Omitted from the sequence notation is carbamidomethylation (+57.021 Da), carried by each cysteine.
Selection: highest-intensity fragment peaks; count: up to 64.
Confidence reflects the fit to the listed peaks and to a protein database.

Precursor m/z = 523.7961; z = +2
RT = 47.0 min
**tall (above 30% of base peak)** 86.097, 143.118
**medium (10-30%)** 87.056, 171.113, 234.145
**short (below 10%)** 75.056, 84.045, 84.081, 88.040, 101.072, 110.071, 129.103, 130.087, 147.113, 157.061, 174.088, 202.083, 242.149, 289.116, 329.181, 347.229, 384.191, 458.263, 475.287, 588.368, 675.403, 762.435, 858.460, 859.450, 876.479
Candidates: {"GINSSLQLSK": 0.99}
PTMs: none | Molecular formula: C44H79N13O16 | Calculated monoisotopic mass: 1045.5768 Da | Mass error: +0.8 ppm | Matched intensity: 94% | Bond coverage: 8 of 9 | Neutral mass: 1045.578 Da
Annotation:
147.113  y1
234.145  y2
347.229  y3
475.287  y4
588.368  y5
675.403  y6
762.435  y7
876.479  y8
171.113  b2
129.103  y1-H2O
130.087  y1-NH3
458.263  y4-NH3
858.460  y8-H2O
859.450  y8-NH3
143.118  a2
174.088  int NS-CO
202.083  int NS
242.149  int LQ
289.116  int NSS
329.181  int SLQ
84.045  Imm-Q-NH3
84.081  Imm-K-NH3
86.097  Imm-L/I
87.056  Imm-N
101.072  Imm-Q

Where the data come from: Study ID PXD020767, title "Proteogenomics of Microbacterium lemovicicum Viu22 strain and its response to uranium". The sample derives from Microbacterium sp. LEw-1055. Sample details: strain: Viu22. Proteolytic enzyme: trypsin. The experiment used Q Exactive HF as its mass spectrometer.